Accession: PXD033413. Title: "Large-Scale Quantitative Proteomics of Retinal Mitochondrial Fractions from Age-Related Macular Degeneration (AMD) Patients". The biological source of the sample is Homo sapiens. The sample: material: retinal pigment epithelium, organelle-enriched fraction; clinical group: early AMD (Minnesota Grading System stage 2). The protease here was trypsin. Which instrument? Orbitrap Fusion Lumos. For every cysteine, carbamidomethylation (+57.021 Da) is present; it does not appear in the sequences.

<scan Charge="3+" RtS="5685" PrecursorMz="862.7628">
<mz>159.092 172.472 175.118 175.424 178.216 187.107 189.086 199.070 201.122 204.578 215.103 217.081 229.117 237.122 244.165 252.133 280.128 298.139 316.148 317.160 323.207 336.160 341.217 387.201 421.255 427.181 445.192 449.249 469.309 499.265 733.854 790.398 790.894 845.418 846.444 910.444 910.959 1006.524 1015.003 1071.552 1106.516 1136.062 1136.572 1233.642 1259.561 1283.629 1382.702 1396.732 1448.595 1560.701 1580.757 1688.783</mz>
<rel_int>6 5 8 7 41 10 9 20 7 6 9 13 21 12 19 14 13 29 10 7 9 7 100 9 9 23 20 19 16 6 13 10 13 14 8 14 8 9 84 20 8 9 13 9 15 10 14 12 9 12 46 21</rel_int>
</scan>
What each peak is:
int. SV 187.11
a2 189.09
b2-H2O 199.07
int. VE-CO 201.12
b2 217.08
int. VE 229.12
y2 244.17
b3-H2O 298.14
b3 316.15
y3-H2O 323.21
y3 341.22
b4-H2O 427.18
b4 445.19
int. PLTH 449.25
y4 469.31
y12-NH3^2+ 733.85
y13^2+ 790.89
b9 1006.52
y17^2+ 1015.00
y18^2+ 1071.55
y19^2+ 1136.06
y19^2+ M+1 1136.57
y13 1580.76
Likeliest peptide: ESVELPLTHPEYYEEMGIKPPK, probable, 90%
PTMs: none; Error: -2.2 ppm; Matched intensity: 62%; Bond coverage: 8 of 21; Species: Homo sapiens; Precursor neutral mass: 2585.267 Da; Order not fixed by the main ion series: E1-S2, P6-H9, P10-I18, P21-K22